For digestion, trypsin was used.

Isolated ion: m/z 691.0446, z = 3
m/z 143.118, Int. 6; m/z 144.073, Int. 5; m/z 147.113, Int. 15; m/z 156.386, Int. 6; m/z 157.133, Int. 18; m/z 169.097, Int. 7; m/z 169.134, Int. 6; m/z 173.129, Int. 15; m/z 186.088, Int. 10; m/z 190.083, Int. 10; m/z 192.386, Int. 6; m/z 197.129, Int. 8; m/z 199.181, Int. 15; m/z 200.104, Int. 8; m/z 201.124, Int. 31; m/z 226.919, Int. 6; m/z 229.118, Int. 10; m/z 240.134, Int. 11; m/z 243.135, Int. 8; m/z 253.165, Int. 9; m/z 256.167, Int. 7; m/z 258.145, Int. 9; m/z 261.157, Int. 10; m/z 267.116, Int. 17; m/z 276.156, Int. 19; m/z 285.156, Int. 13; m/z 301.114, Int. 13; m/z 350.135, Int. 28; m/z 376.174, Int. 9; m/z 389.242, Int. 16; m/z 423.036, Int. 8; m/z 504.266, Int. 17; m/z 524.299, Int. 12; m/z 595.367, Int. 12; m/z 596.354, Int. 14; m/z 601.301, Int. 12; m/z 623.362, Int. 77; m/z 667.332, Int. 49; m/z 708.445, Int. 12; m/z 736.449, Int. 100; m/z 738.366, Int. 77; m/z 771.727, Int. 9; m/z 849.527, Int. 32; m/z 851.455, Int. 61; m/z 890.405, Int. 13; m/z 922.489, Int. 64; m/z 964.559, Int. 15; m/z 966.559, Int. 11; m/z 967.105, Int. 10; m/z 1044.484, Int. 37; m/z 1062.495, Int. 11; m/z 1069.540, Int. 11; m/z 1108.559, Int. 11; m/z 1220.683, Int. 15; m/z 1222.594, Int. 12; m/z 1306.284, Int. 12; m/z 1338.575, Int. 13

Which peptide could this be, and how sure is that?
PNRGVVLLDGQALAYDIEK, 99%

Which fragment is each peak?
b7 = 736.449; y6 = 738.366; b6 = 623.362; y8 = 922.489; y7 = 851.455; y5 = 667.332; b8 = 849.527; internal LD-CO = 201.124; internal AYD = 350.135; y2 = 276.156; y4 = 504.266; y3 = 389.242; b12 = 1220.683; b9 = 964.559; y1 = 147.113; internal DGQ = 301.114; a6 = 595.367; y11 = 1222.594; b5 = 524.299; internal GQ = 186.088; internal LD = 229.118; y2-H2O = 258.145; internal QA = 200.104; internal IE = 243.135; internal GVV = 256.167

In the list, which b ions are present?
b5, b6, b7, b8, b9 and b12.

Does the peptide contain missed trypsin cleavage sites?
Count: 1. Location: after R3.

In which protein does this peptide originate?
Bifunctional protein FolD (folD, A0ABD6HI99, Helicobacter pylori), residues 4 to 22.